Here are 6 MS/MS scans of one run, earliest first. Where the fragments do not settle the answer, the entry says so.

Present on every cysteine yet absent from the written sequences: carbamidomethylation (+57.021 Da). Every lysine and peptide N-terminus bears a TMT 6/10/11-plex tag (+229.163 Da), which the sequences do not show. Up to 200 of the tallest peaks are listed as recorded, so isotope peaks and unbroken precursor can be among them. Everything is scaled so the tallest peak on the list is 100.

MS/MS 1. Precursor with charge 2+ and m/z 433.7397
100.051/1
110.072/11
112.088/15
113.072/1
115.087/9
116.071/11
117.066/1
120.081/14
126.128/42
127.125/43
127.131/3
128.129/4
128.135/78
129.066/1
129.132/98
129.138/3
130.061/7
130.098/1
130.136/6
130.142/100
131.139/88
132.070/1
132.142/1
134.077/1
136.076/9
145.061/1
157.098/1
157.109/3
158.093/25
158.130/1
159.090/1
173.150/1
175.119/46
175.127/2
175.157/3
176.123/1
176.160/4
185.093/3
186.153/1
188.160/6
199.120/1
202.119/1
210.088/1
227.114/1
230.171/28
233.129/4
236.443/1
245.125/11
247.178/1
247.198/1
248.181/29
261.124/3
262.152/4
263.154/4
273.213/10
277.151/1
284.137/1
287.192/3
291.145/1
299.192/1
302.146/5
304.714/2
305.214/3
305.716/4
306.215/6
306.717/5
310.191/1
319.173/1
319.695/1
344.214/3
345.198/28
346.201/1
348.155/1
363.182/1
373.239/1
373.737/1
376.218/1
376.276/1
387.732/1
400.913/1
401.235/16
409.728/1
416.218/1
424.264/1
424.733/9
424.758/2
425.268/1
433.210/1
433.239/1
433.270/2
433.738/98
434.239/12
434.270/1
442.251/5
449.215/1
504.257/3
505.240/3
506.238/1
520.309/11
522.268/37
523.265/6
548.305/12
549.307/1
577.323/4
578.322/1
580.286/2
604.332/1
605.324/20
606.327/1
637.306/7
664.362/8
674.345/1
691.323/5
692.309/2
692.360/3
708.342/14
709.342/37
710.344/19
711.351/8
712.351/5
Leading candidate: GGFGGSR - 0.70; else GGGFGSR - 0.10
Neutral mass: 865.465 Da
What each peak is, taking the likeliest candidate: 175.119 [y1], 262.152 [y2], 319.173 [y3], 523.265 [y5], 580.286 [y6], 287.192 [b1], 344.214 [b2], 548.305 [b4], 605.324 [b5], 692.360 [b6], 157.109 [y1-H2O], 158.093 [y1-NH3], 245.125 [y2-NH3], 302.146 [y3-NH3], 674.345 [b6-H2O], 520.309 [a4], 664.362 [a6], 424.733 [precursor-H2O^2], 433.738 [precursor^2], 112.088 [R-NH3 immonium], 120.081 [F immonium], 230.171 [intact tag], 126.128 [reporter ion], 127.125 [reporter ion], 127.131 [reporter ion], 128.129 [reporter ion], 128.135 [reporter ion], 129.132 [reporter ion], 129.138 [reporter ion], 130.136 [reporter ion], 130.142 [reporter ion], 131.139 [reporter ion], 132.142 [reporter ion M+1], 176.123 [y1 M+1], 434.239 [precursor^2 M+1], 549.307 [b4 M+1], 606.327 [b5 M+1]

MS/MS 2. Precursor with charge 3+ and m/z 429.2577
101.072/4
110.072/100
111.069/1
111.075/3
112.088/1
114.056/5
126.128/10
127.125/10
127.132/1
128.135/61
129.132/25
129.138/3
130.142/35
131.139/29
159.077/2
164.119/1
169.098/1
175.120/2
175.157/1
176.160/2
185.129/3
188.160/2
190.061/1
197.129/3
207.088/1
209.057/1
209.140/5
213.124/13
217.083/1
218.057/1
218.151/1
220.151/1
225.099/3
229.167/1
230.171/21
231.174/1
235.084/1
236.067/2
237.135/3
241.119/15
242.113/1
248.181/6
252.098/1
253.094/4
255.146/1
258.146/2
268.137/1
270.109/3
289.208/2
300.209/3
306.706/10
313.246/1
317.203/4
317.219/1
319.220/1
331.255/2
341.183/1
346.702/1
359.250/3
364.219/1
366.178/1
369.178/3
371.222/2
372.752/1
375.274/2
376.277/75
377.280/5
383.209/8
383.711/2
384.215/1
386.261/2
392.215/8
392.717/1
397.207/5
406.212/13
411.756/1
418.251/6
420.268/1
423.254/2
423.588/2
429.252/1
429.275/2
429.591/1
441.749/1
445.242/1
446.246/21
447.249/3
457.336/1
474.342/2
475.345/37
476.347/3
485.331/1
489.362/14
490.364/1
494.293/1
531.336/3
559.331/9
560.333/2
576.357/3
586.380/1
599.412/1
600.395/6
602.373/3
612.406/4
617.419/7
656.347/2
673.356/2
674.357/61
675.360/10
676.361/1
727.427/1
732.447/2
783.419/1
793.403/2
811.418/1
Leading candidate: SEIDHVK - 0.99
Bond coverage: 6 of 6
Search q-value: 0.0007
Neutral mass: 1284.751 Da
What each peak is: 376.277 [y1], 475.345 [y2], 612.406 [y3], 306.706 [y3^2], 727.427 [y4], 364.219 [y4^2], 317.203 [b1], 446.246 [b2], 559.331 [b3], 674.357 [b4], 811.418 [b5], 406.212 [b5^2], 359.250 [y1-NH3], 457.336 [y2-H2O], 411.756 [y5-H2O^2], 656.347 [b4-H2O], 793.403 [b5-H2O], 397.207 [b5-H2O^2], 289.208 [a1], 418.251 [a2], 531.336 [a3], 783.419 [a5], 423.254 [precursor-H2O^3], 209.140 [int. HV-CO], 225.099 [int. DH-CO], 237.135 [int. HV], 253.094 [int. DH], 366.178 [int. IDH], 110.072 [H immonium], 230.171 [intact tag], 126.128 [reporter ion], 127.125 [reporter ion], 127.132 [reporter ion], 128.135 [reporter ion], 129.132 [reporter ion], 129.138 [reporter ion], 130.142 [reporter ion], 131.139 [reporter ion], 111.075 [H immonium M+1], 231.174 [intact tag M+1], 377.280 [y1 M+1], 423.588 [precursor-H2O^3 M+1], 447.249 [b2 M+1], 476.347 [y2 M+1], 560.333 [b3 M+1], 675.360 [b4 M+1], 676.361 [b4 M+2]

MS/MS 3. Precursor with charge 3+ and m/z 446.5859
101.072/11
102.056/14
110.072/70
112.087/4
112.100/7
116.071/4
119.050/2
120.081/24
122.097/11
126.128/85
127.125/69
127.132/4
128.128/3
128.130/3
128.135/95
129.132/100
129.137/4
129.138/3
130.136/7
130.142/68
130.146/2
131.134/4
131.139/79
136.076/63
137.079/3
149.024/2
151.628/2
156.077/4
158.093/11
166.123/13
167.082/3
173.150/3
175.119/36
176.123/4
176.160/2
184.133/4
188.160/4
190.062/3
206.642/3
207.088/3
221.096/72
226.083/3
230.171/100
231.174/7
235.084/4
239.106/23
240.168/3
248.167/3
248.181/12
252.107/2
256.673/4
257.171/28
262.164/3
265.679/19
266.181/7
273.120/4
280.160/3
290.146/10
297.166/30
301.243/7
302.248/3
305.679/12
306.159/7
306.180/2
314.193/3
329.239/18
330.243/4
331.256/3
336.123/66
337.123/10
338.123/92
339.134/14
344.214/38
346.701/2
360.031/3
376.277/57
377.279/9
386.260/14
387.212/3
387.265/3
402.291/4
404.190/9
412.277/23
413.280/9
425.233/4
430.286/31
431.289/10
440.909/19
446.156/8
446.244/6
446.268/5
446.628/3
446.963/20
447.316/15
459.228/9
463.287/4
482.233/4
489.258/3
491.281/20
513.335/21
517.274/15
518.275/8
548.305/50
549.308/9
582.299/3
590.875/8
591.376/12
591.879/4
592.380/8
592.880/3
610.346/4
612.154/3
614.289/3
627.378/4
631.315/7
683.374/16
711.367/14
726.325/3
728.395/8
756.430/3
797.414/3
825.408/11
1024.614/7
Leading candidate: NFGYNHK - 0.98
Bond coverage: 6 of 6
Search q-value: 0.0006
Neutral mass: 1336.736 Da
What each peak is: 376.277 [y1], 513.335 [y2], 257.171 [y2^2], 627.378 [y3], 314.193 [y3^2], 344.214 [b1], 491.281 [b2], 548.305 [b3], 711.367 [b4], 825.408 [b5], 610.346 [y3-NH3], 305.679 [y3-NH3^2], 387.212 [y4-NH3^2], 489.258 [y6-NH3^2], 463.287 [a2], 683.374 [a4], 797.414 [a5], 440.909 [precursor-NH3^3], 110.072 [H immonium], 120.081 [F immonium], 136.076 [Y immonium], 230.171 [intact tag], 126.128 [reporter ion], 127.125 [reporter ion], 127.132 [reporter ion], 128.128 [reporter ion], 128.130 [reporter ion], 128.135 [reporter ion], 129.132 [reporter ion], 129.137 [reporter ion], 129.138 [reporter ion], 130.136 [reporter ion], 130.142 [reporter ion], 130.146 [reporter ion], 131.134 [reporter ion], 131.139 [reporter ion], 137.079 [Y immonium M+1], 231.174 [intact tag M+1], 306.180 [y3-NH3^2 M+1], 377.279 [y1 M+1], 549.308 [b3 M+1]

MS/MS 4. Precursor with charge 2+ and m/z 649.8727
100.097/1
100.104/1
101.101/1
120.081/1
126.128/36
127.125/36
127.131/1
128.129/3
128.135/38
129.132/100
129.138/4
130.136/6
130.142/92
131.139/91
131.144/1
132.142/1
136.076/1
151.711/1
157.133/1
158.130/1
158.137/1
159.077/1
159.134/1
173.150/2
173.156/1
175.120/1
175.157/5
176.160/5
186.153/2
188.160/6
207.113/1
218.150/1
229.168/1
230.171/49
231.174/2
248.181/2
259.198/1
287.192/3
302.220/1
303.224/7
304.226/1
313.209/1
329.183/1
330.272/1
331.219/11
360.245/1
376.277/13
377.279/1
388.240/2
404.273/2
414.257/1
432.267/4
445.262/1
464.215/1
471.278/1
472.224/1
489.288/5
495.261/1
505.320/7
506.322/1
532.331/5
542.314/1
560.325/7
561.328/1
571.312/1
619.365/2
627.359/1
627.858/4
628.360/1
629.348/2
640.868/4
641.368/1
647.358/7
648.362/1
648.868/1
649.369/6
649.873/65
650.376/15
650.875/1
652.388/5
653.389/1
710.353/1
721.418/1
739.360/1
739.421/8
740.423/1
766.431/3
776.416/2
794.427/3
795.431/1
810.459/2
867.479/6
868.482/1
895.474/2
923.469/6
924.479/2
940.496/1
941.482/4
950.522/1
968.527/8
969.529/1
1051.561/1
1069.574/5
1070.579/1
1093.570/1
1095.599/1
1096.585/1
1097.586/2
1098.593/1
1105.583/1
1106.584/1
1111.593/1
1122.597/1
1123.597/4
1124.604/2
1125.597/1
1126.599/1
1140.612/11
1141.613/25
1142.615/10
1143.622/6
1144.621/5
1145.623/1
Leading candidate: TTGASFEK - 0.99
Bond coverage: 7 of 7
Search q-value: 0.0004
Neutral mass: 1297.731 Da
What each peak is: 376.277 [y1], 505.320 [y2], 652.388 [y3], 739.421 [y4], 810.459 [y5], 867.479 [y6], 968.527 [y7], 331.219 [b1], 432.267 [b2], 489.288 [b3], 560.325 [b4], 647.358 [b5], 794.427 [b6], 923.469 [b7], 950.522 [y7-H2O], 414.257 [b2-H2O], 471.278 [b3-H2O], 542.314 [b4-H2O], 629.348 [b5-H2O], 776.416 [b6-H2O], 303.224 [a1], 404.273 [a2], 532.331 [a4], 619.365 [a5], 766.431 [a6], 895.474 [a7], 640.868 [precursor-H2O^2], 649.873 [precursor^2], 159.077 [int. TG], 120.081 [F immonium], 230.171 [intact tag], 126.128 [reporter ion], 127.125 [reporter ion], 127.131 [reporter ion], 128.129 [reporter ion], 128.135 [reporter ion], 129.132 [reporter ion], 129.138 [reporter ion], 130.136 [reporter ion], 130.142 [reporter ion], 131.139 [reporter ion], 131.144 [reporter ion], 132.142 [reporter ion M+1], 231.174 [intact tag M+1], 304.226 [a1 M+1], 377.279 [y1 M+1], 506.322 [y2 M+1], 561.328 [b4 M+1], 641.368 [precursor-H2O^2 M+1], 648.362 [b5 M+1], 650.376 [precursor^2 M+1], 650.875 [precursor^2 M+2], 653.389 [y3 M+1], 740.423 [y4 M+1], 795.431 [b6 M+1], 868.482 [y6 M+1], 924.479 [b7 M+1], 969.529 [y7 M+1]

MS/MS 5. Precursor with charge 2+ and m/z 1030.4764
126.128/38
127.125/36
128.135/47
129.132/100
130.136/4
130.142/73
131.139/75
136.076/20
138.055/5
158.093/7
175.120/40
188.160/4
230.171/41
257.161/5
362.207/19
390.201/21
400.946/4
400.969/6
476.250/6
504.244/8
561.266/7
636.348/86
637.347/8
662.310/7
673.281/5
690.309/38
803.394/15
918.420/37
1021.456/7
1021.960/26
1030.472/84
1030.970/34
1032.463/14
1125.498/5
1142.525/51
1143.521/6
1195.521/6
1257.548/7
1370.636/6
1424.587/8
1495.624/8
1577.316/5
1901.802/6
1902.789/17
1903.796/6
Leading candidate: CNGEIDNYNDAYQVR - 0.99
Bond coverage: 11 of 14
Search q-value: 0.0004
Neutral mass: 2058.938 Da
What each peak is: 175.120 [y1], 636.348 [y5], 1142.525 [y9], 1257.548 [y10], 1370.636 [y11], 390.201 [b1], 504.244 [b2], 561.266 [b3], 690.309 [b4], 803.394 [b5], 918.420 [b6], 1032.463 [b7], 1195.521 [b8], 1424.587 [b10], 1495.624 [b11], 158.093 [y1-NH3], 257.161 [y2-NH3], 1125.498 [y9-NH3], 673.281 [b4-NH3], 362.207 [a1], 476.250 [a2], 662.310 [a4], 1021.960 [precursor-NH3^2], 1030.472 [precursor^2], 136.076 [Y immonium], 230.171 [intact tag], 126.128 [reporter ion], 127.125 [reporter ion], 128.135 [reporter ion], 129.132 [reporter ion], 130.136 [reporter ion], 130.142 [reporter ion], 131.139 [reporter ion], 637.347 [y5 M+1], 1030.970 [precursor^2 M+1], 1143.521 [y9 M+1]

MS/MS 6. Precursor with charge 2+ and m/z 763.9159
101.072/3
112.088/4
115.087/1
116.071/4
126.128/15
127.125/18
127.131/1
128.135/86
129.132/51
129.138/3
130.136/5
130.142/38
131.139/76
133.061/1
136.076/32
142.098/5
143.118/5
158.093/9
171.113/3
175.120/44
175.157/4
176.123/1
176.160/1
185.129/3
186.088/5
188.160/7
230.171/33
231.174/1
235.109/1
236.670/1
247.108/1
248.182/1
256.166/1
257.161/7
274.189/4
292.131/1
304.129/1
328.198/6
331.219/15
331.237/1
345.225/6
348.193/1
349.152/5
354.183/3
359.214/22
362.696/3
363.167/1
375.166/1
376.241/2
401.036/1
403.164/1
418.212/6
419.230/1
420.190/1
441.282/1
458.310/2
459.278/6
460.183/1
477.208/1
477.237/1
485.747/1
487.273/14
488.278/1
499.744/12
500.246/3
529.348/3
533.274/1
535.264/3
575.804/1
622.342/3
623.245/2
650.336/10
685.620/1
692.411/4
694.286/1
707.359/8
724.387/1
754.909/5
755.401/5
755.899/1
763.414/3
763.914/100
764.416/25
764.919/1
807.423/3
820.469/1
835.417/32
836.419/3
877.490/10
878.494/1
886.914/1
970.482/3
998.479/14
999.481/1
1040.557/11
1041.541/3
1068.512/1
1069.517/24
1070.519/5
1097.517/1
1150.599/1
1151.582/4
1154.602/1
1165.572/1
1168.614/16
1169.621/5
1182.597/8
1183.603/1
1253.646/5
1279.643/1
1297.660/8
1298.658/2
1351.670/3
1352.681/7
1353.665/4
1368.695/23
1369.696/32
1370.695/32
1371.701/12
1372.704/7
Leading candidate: EQYGQYALAVR - 0.99
Bond coverage: 10 of 10
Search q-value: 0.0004
Neutral mass: 1525.817 Da
What each peak is: 175.120 [y1], 274.189 [y2], 345.225 [y3], 458.310 [y4], 529.348 [y5], 692.411 [y6], 820.469 [y7], 877.490 [y8], 1040.557 [y9], 1168.614 [y10], 359.214 [b1], 487.273 [b2], 650.336 [b3], 707.359 [b4], 835.417 [b5], 998.479 [b6], 1069.517 [b7], 1182.597 [b8], 1253.646 [b9], 158.093 [y1-NH3], 257.161 [y2-NH3], 328.198 [y3-NH3], 441.282 [y4-NH3], 1151.582 [y10-NH3], 1165.572 [b8-NH3], 331.219 [a1], 459.278 [a2], 622.342 [a3], 807.423 [a5], 970.482 [a6], 1154.602 [a8], 754.909 [precursor-H2O^2], 755.401 [precursor-NH3^2], 763.914 [precursor^2], 143.118 [int. AV-CO], 171.113 [int. AV], 185.129 [int. AL], 186.088 [int. GQ], 235.109 [int. YA], 256.166 [int. ALA], 292.131 [int. QY], 348.193 [int. YAL], 349.152 [int. QYG], 363.167 [int. QYA], 419.230 [int. YALA], 420.190 [int. GQYA], 477.208 [int. QYGQ], 101.072 [Q immonium], 112.088 [R-NH3 immonium], 136.076 [Y immonium], 230.171 [intact tag], 126.128 [reporter ion], 127.125 [reporter ion], 127.131 [reporter ion], 128.135 [reporter ion], 129.132 [reporter ion], 129.138 [reporter ion], 130.136 [reporter ion], 130.142 [reporter ion], 131.139 [reporter ion], 176.123 [y1 M+1], 231.174 [intact tag M+1], 488.278 [b2 M+1], 755.899 [precursor-NH3^2 M+1], 764.416 [precursor^2 M+1], 764.919 [precursor^2 M+2], 836.419 [b5 M+1], 878.494 [y8 M+1], 999.481 [b6 M+1], 1070.519 [b7 M+1], 1169.621 [y10 M+1], 1183.603 [b8 M+1]

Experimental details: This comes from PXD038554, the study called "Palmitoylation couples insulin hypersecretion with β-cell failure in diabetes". The sample material stems from Mus musculus. Sample conditions: material: pancreatic islets; extract: acyl-RAC palmitoylated protein enrichment. Digestion protease: trypsin. Note that the instrument was Q Exactive HF.